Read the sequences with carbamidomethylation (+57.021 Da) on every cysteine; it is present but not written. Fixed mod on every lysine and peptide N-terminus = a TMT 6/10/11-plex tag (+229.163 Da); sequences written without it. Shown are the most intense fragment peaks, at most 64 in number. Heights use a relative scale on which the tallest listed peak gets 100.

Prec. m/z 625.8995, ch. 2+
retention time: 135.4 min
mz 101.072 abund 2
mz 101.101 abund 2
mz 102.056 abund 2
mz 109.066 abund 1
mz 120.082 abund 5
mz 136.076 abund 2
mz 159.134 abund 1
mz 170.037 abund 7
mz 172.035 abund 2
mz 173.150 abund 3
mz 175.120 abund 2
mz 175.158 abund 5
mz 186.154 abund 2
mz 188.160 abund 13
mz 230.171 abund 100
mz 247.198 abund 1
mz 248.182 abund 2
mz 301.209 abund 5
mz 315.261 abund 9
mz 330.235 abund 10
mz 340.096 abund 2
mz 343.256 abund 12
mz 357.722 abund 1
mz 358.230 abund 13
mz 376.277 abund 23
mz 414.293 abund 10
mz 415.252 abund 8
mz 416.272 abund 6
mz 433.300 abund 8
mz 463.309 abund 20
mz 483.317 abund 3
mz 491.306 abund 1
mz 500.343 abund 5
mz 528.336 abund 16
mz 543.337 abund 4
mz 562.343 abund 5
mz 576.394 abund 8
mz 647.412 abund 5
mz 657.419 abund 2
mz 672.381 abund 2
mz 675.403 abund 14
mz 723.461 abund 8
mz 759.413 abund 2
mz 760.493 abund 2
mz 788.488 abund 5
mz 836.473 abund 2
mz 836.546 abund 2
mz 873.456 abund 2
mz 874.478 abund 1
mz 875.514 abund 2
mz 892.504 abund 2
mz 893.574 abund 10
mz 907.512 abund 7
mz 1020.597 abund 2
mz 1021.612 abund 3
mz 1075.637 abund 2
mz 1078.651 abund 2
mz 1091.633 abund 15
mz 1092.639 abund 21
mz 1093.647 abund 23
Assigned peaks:
376.277  y1
463.309  y2
576.394  y3
723.461  y4
836.546  y5
893.574  y6
358.230  b1
415.252  b2
528.336  b3
675.403  b4
788.488  b5
875.514  b6
330.235  a1
500.343  a3
647.412  a4
760.493  a5
101.072  Imm-Q
120.082  Imm-F
230.171  whole tag
Possible peptides: {"QGLFLSK": 0.50, "QGLFISK": 0.50}
The sequence fits with Ile and with Leu.
Neutral mass: 1249.784 Da

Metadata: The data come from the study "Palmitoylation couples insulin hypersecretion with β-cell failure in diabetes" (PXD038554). Sample: Mus musculus. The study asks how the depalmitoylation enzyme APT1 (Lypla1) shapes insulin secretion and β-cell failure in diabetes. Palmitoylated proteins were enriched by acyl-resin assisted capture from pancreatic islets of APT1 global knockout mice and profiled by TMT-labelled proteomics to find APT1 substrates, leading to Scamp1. Conditions of this sample: material: pancreatic islets; extract: acyl-RAC palmitoylated protein enrichment. The protein sample was treated with trypsin for digestion. Instrument = Q Exactive HF.